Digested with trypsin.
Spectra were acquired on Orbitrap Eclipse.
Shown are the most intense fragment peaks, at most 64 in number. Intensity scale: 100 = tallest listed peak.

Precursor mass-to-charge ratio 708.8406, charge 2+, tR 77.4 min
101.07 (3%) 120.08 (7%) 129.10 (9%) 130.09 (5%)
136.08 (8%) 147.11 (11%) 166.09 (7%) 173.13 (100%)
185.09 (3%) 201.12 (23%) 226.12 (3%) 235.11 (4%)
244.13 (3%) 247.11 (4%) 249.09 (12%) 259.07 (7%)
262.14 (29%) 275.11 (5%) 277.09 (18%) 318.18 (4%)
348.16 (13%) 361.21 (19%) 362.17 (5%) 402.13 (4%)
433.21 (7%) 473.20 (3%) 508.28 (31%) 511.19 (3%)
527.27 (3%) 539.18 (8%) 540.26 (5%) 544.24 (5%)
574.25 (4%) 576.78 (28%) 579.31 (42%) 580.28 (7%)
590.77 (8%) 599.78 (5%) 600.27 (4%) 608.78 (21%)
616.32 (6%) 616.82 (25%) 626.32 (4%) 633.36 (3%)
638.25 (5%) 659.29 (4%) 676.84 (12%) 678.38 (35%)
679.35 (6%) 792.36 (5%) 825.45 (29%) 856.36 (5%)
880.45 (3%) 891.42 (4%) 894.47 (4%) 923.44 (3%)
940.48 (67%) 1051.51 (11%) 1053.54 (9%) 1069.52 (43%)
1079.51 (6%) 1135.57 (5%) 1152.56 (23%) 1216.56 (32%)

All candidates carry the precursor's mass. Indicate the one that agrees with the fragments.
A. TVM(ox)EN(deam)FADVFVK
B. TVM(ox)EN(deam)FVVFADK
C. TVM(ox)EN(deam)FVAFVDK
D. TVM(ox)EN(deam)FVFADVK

The answer is C.

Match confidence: very high, 99%
Interpreted peaks:
- F immonium, 120.08
- y1-H2O, 129.10
- y1-NH3, 130.09
- y1, 147.11
- a2, 173.13
- b2, 201.12
- y2-H2O, 244.13
- int(VM(ox)), 247.11
- int(M(ox)E-CO), 249.09
- int(M(ox)E-H2O), 259.07
- y2, 262.14
- int(M(ox)E), 277.09
- int(FVA), 318.18
- b3, 348.16
- y3, 361.21
- int(N(deam)FV), 362.17
- int(N(deam)FVA), 433.21
- y4, 508.28
- int(M(ox)EN(deam)F), 539.18
- y10-CH4SO^2+, 576.78
- y5, 579.31
- y10-H2O^2+, 599.78
- y10-NH3^2+, 600.27
- y10^2+, 608.78
- parent-CH4SO^2+, 676.84
- y6, 678.38
- y7, 825.45
- y8, 940.48
- y9-H2O, 1051.51
- y9, 1069.52
- y10-CH4SO, 1152.56
- y10, 1216.56